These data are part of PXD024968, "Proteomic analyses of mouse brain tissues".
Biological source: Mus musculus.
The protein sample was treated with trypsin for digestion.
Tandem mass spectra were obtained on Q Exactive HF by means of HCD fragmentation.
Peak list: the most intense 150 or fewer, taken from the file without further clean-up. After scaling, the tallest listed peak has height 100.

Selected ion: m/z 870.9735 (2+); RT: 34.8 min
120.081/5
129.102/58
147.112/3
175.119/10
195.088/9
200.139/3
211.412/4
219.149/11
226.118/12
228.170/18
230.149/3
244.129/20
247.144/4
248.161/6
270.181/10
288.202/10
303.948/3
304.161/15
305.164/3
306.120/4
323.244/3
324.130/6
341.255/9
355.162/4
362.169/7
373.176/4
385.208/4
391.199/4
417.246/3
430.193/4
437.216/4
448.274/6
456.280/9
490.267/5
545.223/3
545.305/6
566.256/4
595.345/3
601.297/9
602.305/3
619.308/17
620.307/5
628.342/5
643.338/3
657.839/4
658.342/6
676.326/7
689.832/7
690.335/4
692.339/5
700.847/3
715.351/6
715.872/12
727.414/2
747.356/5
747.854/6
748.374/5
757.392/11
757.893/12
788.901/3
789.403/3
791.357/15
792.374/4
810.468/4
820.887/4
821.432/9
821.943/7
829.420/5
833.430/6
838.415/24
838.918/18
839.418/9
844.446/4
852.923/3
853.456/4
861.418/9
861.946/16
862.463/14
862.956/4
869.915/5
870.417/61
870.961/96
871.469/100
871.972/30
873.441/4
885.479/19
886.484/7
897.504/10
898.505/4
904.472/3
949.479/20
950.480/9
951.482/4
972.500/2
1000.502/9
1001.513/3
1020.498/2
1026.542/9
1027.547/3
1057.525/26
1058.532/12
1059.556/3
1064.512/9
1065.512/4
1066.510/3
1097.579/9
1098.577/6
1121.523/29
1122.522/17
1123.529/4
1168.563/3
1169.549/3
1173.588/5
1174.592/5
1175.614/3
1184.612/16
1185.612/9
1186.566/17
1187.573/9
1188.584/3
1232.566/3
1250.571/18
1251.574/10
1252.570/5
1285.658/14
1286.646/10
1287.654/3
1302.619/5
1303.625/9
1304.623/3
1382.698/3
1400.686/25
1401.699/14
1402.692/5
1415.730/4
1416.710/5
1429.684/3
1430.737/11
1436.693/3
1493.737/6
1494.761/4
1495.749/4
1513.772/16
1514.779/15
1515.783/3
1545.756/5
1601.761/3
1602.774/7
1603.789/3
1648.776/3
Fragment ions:
147.112,y1 +K
248.161,y2 +T
448.274,y4 +SL
595.345,y5 +F
810.468,y7 +SK
897.504,y8 +S
1026.542,y9 +E
1097.579,y10 +A
1184.612,y11 +S
1285.658,y12 +T
643.338,y12^2+
1400.686,y13 +D
700.847,y13^2+
1513.772,y14 +I
757.392,y14^2+
821.432,y15^2+ +K
228.170,b2 +VK
341.255,b3 +I
456.280,b4 +D
844.446,b8
129.102,y1-H2O
230.149,y2-H2O
692.339,y13-NH3^2+
748.374,y14-H2O^2+
323.244,b3-H2O
1000.502,b10-H2O
788.901,b15-H2O^2+
789.403,b15-NH3^2+
862.463,prec-NH3^2+
120.081,F immonium
757.893,y14^2+ iso1
898.505,y8 iso1
1001.513,b10-H2O iso1
1027.547,y9 iso1
1098.577,y10 iso1
1185.612,y11 iso1
1401.699,y13 iso1
1402.692,y13 iso2
1514.779,y14 iso1
1515.783,y14 iso2
Best hit: VKIDTSAESSKFSLTK
Probability: 0.99
Mods: none
Molecular formula: C76H129N19O27
Bond coverage: 13 of 15
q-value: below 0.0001
Measured neutral mass: 1739.932 Da
Likely co-fragmented peptide: HGEIESNVNLQVDER/2 at m/z 869.92, with y1 175.119, b2 195.088, y2 304.161, b3 324.130, b4 437.216, b5 566.256, y7 873.441, y10 1173.588, y11 1302.619